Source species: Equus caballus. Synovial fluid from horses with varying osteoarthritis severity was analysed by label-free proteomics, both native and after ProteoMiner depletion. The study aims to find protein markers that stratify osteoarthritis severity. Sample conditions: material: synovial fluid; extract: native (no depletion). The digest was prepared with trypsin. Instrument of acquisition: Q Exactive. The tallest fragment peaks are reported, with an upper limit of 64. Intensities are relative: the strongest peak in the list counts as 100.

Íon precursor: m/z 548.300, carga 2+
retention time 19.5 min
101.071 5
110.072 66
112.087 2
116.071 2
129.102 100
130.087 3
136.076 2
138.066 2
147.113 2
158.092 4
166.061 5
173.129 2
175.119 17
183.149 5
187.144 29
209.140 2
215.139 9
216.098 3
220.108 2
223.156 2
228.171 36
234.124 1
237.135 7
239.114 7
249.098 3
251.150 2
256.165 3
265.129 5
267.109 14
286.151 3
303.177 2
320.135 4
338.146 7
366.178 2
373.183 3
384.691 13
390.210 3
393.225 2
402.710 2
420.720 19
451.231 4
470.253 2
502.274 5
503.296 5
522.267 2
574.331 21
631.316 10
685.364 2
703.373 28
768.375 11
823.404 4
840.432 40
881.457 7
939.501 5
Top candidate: [+57.0215]-VVHEALSQR
Confidence: probable
Other candidates: none
Modifications: carbamidomethylation on the N-terminus
Elemental formula: C46H78N16O15
Monoisotopic mass: 1094.5833 Da
Peak annotations:
ion	m/z
a1	129.102
imm. H	110.072
y7	840.432
a2	228.171
y6	703.373
y5	574.331
y7(2+)	420.720
y1	175.119
internal-HE	267.109
internal-HE-CO	239.114
internal-VH	237.135
internal-HEA	338.146
y8	939.501
imm. Q	101.071
y4	503.296
internal-HEA-H2O	320.135
y7-NH3	823.404
internal-HEAL	451.231
y1-NH3	158.092
y3	390.210
b2	256.165
internal-HE-H2O	249.098
y2-NH3	286.151
internal-SQ	216.098
y3-NH3	373.183
y6-H2O	685.364
b4	522.267
imm. R-NH3	112.087
internal-VH-CO	209.140
internal-VHE	366.178
y8(2+)	470.253
b3	393.225
y2	303.177